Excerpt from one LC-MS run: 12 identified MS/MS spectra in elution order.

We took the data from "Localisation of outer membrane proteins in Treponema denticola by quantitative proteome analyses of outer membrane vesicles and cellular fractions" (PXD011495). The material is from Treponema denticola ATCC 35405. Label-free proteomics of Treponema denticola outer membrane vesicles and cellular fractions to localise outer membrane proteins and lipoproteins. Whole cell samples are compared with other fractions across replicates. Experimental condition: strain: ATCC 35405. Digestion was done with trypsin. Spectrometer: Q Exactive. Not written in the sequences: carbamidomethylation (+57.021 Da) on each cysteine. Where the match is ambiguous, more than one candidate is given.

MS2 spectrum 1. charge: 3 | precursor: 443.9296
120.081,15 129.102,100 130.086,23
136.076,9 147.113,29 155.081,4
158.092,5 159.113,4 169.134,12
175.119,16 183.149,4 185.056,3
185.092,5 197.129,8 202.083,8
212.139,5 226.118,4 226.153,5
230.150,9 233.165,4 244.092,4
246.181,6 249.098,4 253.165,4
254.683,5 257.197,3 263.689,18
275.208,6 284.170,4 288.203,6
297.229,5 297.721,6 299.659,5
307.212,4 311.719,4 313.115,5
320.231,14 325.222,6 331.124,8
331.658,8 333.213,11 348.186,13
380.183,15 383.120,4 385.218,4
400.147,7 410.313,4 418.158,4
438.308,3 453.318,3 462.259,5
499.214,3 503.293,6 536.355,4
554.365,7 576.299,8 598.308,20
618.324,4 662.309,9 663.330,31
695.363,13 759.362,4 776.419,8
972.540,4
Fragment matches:
y1 +K: 147.113
y2 +V: 246.181
y3 +S: 333.213
y4 +E: 462.259
y5 +N: 576.299
y6 +S: 663.330
y7 +I: 776.419
y9 +PV: 972.540
b2 +TK: 230.150
b5 +KPV: 554.365
y1-H2O: 129.102
y1-NH3: 130.086
b2-H2O: 212.139
b5-H2O: 536.355
b6-H2O^2: 325.222
SNE-H2O internal: 313.115
SNE internal: 331.124
SNES internal: 418.158
KPVI internal: 438.308
KKPV internal: 453.318
Peptide matches:
1) TKKPVISNESVK (prob. 99%)
Error: +0.5 ppm
Intensity explained: 47%
From protein: Uncharacterized protein (TDE_2680, Q73J95)
Organism: Treponema denticola
Precursor neutral mass: 1328.767 Da

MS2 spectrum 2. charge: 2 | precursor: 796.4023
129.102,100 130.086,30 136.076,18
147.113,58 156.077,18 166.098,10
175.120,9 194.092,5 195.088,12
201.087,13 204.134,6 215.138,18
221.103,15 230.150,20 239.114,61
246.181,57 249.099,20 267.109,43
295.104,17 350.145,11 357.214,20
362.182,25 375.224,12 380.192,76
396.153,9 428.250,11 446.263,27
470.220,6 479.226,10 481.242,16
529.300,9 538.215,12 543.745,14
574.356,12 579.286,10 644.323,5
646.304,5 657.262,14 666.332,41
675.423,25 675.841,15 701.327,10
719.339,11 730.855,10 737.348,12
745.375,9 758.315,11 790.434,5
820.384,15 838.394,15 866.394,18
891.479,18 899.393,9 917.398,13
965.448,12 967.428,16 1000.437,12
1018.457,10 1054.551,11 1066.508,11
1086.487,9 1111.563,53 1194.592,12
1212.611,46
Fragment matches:
y1 +K: 147.113
y2 +V: 246.181
y3 +E: 375.224
y4 +A: 446.263
y5 +K: 574.356
y7 +DT: 790.434
y8 +T: 891.479
y9 +Y: 1054.551
y10 +G: 1111.563
y11 +T: 1212.611
b3 +IEH: 380.192
b4 +T: 481.242
b6 +GY: 701.327
b8 +TD: 917.398
b9 +T: 1018.457
y1-H2O: 129.102
y1-NH3: 130.086
y3-H2O: 357.214
y4-H2O: 428.250
y11-H2O: 1194.592
y12-H2O^2: 666.332
y13-H2O^2: 730.855
b3-H2O: 362.182
b8-H2O: 899.393
b9-H2O: 1000.437
a2: 215.138
AE internal: 201.087
HT-H2O internal: 221.103
TK internal: 230.150
HT internal: 239.114
EH-H2O internal: 249.099
EH internal: 267.109
Y immonium: 136.076
Peptide matches:
1) IEHTGYTDTKAEVK (prob. 99%)
Error: +0.7 ppm
Intensity explained: 71%
From protein: DUF4139 domain-containing protein (TDE_1089, Q73NR3)
Organism: Treponema denticola
Precursor neutral mass: 1590.790 Da

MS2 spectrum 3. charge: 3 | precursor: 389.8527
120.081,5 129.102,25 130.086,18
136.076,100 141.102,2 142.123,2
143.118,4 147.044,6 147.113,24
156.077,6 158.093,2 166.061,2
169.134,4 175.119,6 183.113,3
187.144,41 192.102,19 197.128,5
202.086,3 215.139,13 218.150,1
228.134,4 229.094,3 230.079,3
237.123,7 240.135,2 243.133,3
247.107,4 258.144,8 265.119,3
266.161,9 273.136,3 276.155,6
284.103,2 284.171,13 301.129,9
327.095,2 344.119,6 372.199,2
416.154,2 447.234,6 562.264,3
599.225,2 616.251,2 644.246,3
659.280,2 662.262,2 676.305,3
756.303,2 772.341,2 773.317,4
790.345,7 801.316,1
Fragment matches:
y1 +K: 147.113
y2 +H: 284.171
y3 +Y: 447.234
y4 +D: 562.264
y5 +N: 676.305
y6 +N: 790.345
b2 +YT: 265.119
y1-H2O: 129.102
y1-NH3: 130.086
y2-H2O: 266.161
y5-NH3: 659.280
y6-H2O: 772.341
y6-NH3: 773.317
b2-H2O: 247.107
a2: 237.123
TL-CO internal: 187.144
TL-H2O internal: 197.128
TL internal: 215.139
LN internal: 228.134
NN internal: 229.094
ND internal: 230.079
YH-CO internal: 273.136
YH internal: 301.129
NND internal: 344.119
DYH internal: 416.154
Y immonium: 136.076
Peptide matches:
1) YTLNNDYHK (prob. 99%)
Error: +0.5 ppm
Intensity explained: 76%
From protein: Tex protein, putative (TDE_1012, Q73NY8)
Organism: Treponema denticola
Precursor neutral mass: 1166.536 Da

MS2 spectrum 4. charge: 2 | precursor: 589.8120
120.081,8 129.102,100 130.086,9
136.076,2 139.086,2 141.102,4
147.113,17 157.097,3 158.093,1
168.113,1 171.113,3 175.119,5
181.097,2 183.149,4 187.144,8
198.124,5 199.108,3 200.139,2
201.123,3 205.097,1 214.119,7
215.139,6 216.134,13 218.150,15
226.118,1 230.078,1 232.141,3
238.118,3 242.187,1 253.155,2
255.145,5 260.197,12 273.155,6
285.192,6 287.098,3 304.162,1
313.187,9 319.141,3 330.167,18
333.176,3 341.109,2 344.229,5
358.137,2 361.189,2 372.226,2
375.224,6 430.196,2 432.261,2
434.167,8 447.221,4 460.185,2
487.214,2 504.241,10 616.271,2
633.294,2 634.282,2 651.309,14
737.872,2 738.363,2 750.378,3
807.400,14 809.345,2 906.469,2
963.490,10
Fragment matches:
y1 +K: 147.113
y2 +A: 218.150
y3 +D: 333.176
y4 +N: 447.221
y5 +G: 504.241
y6 +F: 651.309
y7 +V: 750.378
y8 +G: 807.400
y9 +V: 906.469
y10 +G: 963.490
b2 +SK: 216.134
b3 +G: 273.155
b4 +V: 372.226
y1-H2O: 129.102
y1-NH3: 130.086
y2-H2O: 200.139
y2-NH3: 201.123
y4-NH3: 430.196
y5-NH3: 487.214
y6-H2O: 633.294
y6-NH3: 634.282
b2-H2O: 198.124
b2-NH3: 199.108
b3-H2O: 255.145
a4: 344.229
GVG internal: 214.119
KGV internal: 285.192
GND internal: 287.098
GVGV internal: 313.187
FGN internal: 319.141
GNDA internal: 358.137
GVFG internal: 361.189
FGND internal: 434.167
F immonium: 120.081
Peptide matches:
1) SKGVGVFGNDAK (prob. 99%)
Error: +0.3 ppm
Intensity explained: 74%
From protein: Methionine--tRNA ligase (metG, Q73NT9)
Organism: Treponema denticola
Precursor neutral mass: 1177.609 Da

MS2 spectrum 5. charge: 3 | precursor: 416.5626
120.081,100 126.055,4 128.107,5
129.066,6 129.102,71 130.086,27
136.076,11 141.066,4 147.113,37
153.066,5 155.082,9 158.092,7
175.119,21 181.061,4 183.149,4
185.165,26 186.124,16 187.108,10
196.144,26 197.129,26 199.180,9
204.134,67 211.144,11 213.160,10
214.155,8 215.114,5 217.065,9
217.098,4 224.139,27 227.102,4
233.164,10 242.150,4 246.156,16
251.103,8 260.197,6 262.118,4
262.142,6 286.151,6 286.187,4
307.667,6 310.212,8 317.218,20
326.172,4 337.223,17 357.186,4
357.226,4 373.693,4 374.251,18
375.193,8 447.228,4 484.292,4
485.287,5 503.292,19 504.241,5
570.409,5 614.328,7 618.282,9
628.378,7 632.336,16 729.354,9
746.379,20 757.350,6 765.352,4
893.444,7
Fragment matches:
y1 +K: 147.113
y3 +AR: 374.251
y4 +E: 503.292
y5 +E: 632.336
y6 +N: 746.379
y6^2: 373.693
y7 +F: 893.444
y7^2: 447.228
b2 +QL: 242.150
y1-H2O: 129.102
y1-NH3: 130.086
y2-NH3: 286.187
y3-NH3: 357.226
y4-H2O: 485.287
y5-H2O: 614.328
y5-H2O^2: 307.667
y6-NH3: 729.354
b2-H2O: 224.139
b3-H2O: 337.223
b4-H2O: 484.292
a2: 214.155
FN internal: 262.118
EAR internal: 357.186
LFNE internal: 504.241
F immonium: 120.081
Peptide matches:
1) QLLFNEEARK (prob. 99%)
Error: -0.8 ppm
Intensity explained: 51%
From protein: Chaperonin GroEL (groEL, Q73NH7)
Organism: Treponema denticola
Precursor neutral mass: 1246.666 Da

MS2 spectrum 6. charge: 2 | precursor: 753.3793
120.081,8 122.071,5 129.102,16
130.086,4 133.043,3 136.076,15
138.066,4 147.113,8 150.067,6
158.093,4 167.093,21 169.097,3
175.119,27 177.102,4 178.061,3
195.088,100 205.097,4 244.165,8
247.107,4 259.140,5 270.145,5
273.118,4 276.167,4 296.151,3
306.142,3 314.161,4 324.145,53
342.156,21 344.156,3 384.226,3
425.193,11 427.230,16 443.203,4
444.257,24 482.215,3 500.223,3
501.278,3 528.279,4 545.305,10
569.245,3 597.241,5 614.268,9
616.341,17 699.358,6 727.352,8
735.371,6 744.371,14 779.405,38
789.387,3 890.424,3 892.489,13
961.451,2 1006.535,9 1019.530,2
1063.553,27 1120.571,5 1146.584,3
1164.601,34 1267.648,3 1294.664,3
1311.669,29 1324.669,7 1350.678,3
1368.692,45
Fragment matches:
y1 +R: 175.119
y2 +T: 276.167
y4 +PA: 444.257
y5 +T: 545.305
y6 +A: 616.341
y7 +Y: 779.405
y8 +I: 892.489
y9 +N: 1006.535
y10 +G: 1063.553
y11 +T: 1164.601
y12 +F: 1311.669
y13 +G: 1368.692
b2 +HG: 195.088
b3 +F: 342.156
b4 +T: 443.203
b5 +G: 500.223
b6 +N: 614.268
b7 +I: 727.352
b8 +Y: 890.424
b9 +A: 961.451
y1-NH3: 158.093
y2-NH3: 259.140
y4-NH3: 427.230
y5-NH3: 528.279
y11-H2O: 1146.584
y13-H2O: 1350.678
b3-H2O: 324.145
b4-H2O: 425.193
b5-H2O: 482.215
b6-NH3: 597.241
a2: 167.093
a3: 314.161
a7: 699.358
precursor-H2O^2: 744.371
PA internal: 169.097
GF-CO internal: 177.102
GF internal: 205.097
ATP internal: 270.145
TGN internal: 273.118
GFT internal: 306.142
F immonium: 120.081
Y immonium: 136.076
Peptide matches:
1) HGFTGNIYATPATR (prob. 99%)
Error: +1.2 ppm
Intensity explained: 86%
From protein: Metallo-beta-lactamase family protein (TDE_1444, Q73MR4)
Organism: Treponema denticola
Precursor neutral mass: 1504.744 Da

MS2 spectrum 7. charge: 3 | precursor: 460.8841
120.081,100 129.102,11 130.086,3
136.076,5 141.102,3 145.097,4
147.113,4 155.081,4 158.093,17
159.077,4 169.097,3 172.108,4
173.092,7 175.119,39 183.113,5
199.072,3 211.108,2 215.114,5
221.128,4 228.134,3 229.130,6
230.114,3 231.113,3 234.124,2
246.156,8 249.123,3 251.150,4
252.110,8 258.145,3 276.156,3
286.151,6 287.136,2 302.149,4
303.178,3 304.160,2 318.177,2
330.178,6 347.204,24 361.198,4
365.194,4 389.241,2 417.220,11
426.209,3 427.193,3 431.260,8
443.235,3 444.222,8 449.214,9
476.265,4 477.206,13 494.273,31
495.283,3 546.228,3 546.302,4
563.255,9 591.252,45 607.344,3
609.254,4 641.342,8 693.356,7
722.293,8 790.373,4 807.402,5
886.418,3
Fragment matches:
y1 +R: 175.119
y2 +A: 246.156
y3 +T: 347.204
y4 +F: 494.273
y5 +F: 641.342
y7 +NM: 886.418
y1-NH3: 158.093
y2-NH3: 229.130
y3-NH3: 330.178
y4-H2O: 476.265
b4-H2O: 477.206
b5-H2O: 591.252
b6-H2O: 722.293
TA-CO internal: 145.097
TA-H2O internal: 155.081
TA internal: 173.092
FT-CO internal: 221.128
FT-H2O internal: 231.113
FT internal: 249.123
LH internal: 251.150
HN internal: 252.110
LHN internal: 365.194
F immonium: 120.081
Peptide matches:
1) EDLHNMFFTAR (prob. 99%)
Error: +0.9 ppm
Intensity explained: 66%
From protein: DNA-directed RNA polymerase subunit beta (rpoB, Q73JJ7)
Organism: Treponema denticola
Precursor neutral mass: 1379.630 Da

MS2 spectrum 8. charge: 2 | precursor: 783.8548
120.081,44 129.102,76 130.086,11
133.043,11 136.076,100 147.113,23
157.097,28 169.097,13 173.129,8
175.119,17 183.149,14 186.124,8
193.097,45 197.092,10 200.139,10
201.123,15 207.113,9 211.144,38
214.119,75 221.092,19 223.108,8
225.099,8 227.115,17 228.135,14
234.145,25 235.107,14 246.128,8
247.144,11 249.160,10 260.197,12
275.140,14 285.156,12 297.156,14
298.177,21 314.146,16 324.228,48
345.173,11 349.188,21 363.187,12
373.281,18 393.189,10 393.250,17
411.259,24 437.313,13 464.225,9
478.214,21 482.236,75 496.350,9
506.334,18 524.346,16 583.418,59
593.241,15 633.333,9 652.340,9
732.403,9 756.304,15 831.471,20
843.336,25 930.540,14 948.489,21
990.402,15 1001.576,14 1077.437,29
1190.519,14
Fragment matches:
y1 +K: 147.113
y2 +S: 234.145
y3 +E: 363.187
y4 +D: 478.214
y5 +D: 593.241
y6 +Y: 756.304
y7 +S: 843.336
y8 +F: 990.402
y9 +S: 1077.437
y10 +L: 1190.519
b2 +GV: 157.097
b3 +G: 214.119
y1-NH3: 130.086
y3-H2O: 345.173
a2: 129.102
a3: 186.124
F immonium: 120.081
Y immonium: 136.076
Peptide matches:
1) GVGYLSFSYDDESK (prob. 99%)
Error: +4.1 ppm
Intensity explained: 40%
From protein: Uncharacterized protein TP-0789 domain-containing protein (TDE_2009, Q73L56)
Organism: Treponema denticola
Precursor neutral mass: 1565.695 Da

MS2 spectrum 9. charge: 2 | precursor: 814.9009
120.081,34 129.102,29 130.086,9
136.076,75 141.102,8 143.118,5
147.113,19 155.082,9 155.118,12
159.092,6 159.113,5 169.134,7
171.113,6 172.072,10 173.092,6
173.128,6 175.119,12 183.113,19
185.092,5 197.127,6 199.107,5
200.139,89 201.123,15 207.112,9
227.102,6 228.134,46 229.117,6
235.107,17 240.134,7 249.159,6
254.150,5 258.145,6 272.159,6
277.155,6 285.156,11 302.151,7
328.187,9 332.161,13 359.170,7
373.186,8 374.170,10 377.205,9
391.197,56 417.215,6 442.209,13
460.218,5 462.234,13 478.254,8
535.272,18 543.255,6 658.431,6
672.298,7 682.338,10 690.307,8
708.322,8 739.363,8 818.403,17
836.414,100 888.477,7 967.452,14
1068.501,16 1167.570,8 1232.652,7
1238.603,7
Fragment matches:
y1 +K: 147.113
y3 +TE: 377.205
y4 +T: 478.254
y5 +G: 535.272
y6 +F: 682.338
y7 +G: 739.363
y8 +P: 836.414
y9 +M: 967.452
y10 +T: 1068.501
y11 +V: 1167.570
y12 +A: 1238.603
b2 +NL: 228.134
b3 +Y: 391.197
b4 +A: 462.234
y1-H2O: 129.102
y1-NH3: 130.086
y2-H2O: 258.145
y8-H2O: 818.403
b3-H2O: 373.186
b3-NH3: 374.170
a2: 200.139
AV-CO internal: 143.118
PG internal: 155.082
AV internal: 171.113
VT-CO internal: 173.128
VT-H2O internal: 183.113
VT internal: 201.123
YA-CO internal: 207.112
YA internal: 235.107
LY-CO internal: 249.159
AVT-H2O internal: 254.150
AVT internal: 272.159
LY internal: 277.155
PGF internal: 302.151
VTM internal: 332.161
PGFG internal: 359.170
PGFGT internal: 460.218
F immonium: 120.081
Y immonium: 136.076
Peptide matches:
1) NLYAVTMPGFGTTEK (prob. 99%)
Error: -2.7 ppm
Intensity explained: 80%
From protein: Glutamine-dependent NAD(+) synthetase (TDE_1400, Q73MV7)
Organism: Treponema denticola
Precursor neutral mass: 1627.787 Da

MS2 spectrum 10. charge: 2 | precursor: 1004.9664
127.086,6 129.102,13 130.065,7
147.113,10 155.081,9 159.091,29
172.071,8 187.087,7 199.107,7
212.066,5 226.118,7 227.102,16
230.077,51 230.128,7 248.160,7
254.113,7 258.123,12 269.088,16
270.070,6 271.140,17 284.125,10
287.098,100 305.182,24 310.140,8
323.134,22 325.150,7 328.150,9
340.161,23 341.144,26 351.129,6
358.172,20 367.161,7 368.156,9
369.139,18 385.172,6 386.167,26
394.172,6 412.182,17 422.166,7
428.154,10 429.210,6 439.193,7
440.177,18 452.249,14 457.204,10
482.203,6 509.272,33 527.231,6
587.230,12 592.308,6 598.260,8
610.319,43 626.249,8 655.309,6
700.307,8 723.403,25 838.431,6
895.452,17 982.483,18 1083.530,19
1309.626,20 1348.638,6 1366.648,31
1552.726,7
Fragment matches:
y1 +K: 147.113
y2 +T: 248.160
y3 +G: 305.182
y4 +F: 452.249
y5 +G: 509.272
y6 +T: 610.319
y7 +I: 723.403
y8 +D: 838.431
y9 +G: 895.452
y10 +S: 982.483
y11 +T: 1083.530
y13 +PE: 1309.626
y14 +G: 1366.648
y15 +W: 1552.726
b2 +DN: 230.077
b3 +G: 287.098
b4 +V: 386.167
b5 +A: 457.204
b7 +WG: 700.307
y1-H2O: 129.102
y6-H2O: 592.308
y14-H2O: 1348.638
b2-H2O: 212.066
b3-H2O: 269.088
b3-NH3: 270.070
b4-H2O: 368.156
b4-NH3: 369.139
b5-H2O: 439.193
b5-NH3: 440.177
a4: 358.172
a5: 429.210
GP-CO internal: 127.086
GP internal: 155.081
NG internal: 172.071
PE-CO internal: 199.107
PE internal: 227.102
AW-CO internal: 230.128
AW internal: 258.123
NGV internal: 271.140
GPE internal: 284.125
PET-H2O internal: 310.140
PET internal: 328.150
GPET internal: 385.172
PETSGD internal: 587.230
W immonium: 159.091
Peptide matches:
1) DNGVAWGPETSGDITGFGTK (prob. 99%)
Error: +0.4 ppm
Intensity explained: 80%
From protein: Major outer sheath protein (TDE_0405, F7IWF6)
Organism: Treponema denticola
Precursor neutral mass: 2007.918 Da

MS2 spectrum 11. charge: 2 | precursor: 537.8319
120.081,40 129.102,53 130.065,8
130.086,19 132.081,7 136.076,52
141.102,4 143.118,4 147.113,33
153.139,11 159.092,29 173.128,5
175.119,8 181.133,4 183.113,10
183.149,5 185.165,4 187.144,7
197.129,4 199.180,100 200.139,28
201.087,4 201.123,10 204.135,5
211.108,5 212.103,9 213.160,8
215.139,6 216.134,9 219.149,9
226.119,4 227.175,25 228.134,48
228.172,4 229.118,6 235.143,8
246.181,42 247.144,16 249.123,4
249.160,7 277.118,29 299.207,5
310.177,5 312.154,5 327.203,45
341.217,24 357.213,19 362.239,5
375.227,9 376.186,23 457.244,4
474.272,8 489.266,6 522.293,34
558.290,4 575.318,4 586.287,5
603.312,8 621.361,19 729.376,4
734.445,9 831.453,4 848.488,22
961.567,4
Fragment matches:
y1 +K: 147.113
y2 +V: 246.181
y3 +E: 375.227
y4 +F: 522.293
y5 +V: 621.361
y6 +L: 734.445
y7 +N: 848.488
y8 +I: 961.567
b2 +II: 227.175
b3 +N: 341.217
y1-H2O: 129.102
y1-NH3: 130.086
y2-H2O: 228.172
y3-H2O: 357.213
a2: 199.180
LV-CO internal: 185.165
IN-CO internal: 200.139
EV-CO internal: 201.123
EV-H2O internal: 211.108
LV internal: 213.160
VF-CO internal: 219.149
IN internal: 228.134
EV internal: 229.118
VF internal: 247.144
FE-CO internal: 249.123
FE internal: 277.118
NLV internal: 327.203
VFE internal: 376.186
NLVF internal: 474.272
F immonium: 120.081
Peptide matches:
1) IINLVFEVK (prob. 99%)
Error: +0.7 ppm
Intensity explained: 72%
From protein: Conserved domain protein (TDE_0760, Q73PN7)
Organism: Treponema denticola
Precursor neutral mass: 1073.649 Da

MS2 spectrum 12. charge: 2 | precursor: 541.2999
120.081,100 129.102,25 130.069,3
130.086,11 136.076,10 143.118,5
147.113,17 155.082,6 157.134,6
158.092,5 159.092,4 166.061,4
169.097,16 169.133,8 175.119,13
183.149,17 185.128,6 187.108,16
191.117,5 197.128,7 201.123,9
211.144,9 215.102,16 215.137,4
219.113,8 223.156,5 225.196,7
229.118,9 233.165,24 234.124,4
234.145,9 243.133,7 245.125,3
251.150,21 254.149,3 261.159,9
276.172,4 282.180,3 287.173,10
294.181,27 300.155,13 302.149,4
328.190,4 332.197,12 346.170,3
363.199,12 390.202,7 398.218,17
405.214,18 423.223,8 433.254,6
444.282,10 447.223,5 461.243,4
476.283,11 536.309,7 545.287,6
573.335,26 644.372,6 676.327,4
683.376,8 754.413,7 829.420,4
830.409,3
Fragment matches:
y1 +K: 147.113
y2 +F: 294.181
y3 +E: 423.223
y4 +I: 536.309
y5 +F: 683.376
y6 +A: 754.413
b2 +VD: 215.102
b3 +L: 328.190
y1-H2O: 129.102
y1-NH3: 130.086
y2-H2O: 276.172
y3-H2O: 405.214
a2: 187.108
DLA internal: 300.155
LAF internal: 332.197
FIE internal: 390.202
DLAF internal: 447.223
AFIE internal: 461.243
F immonium: 120.081
Peptide matches:
1) VDLAFIEFK (prob. 99%)
Error: -0.3 ppm
Intensity explained: 46%
From protein: TPR domain protein (TDE_1125, Q73NM7)
Organism: Treponema denticola
Precursor neutral mass: 1080.585 Da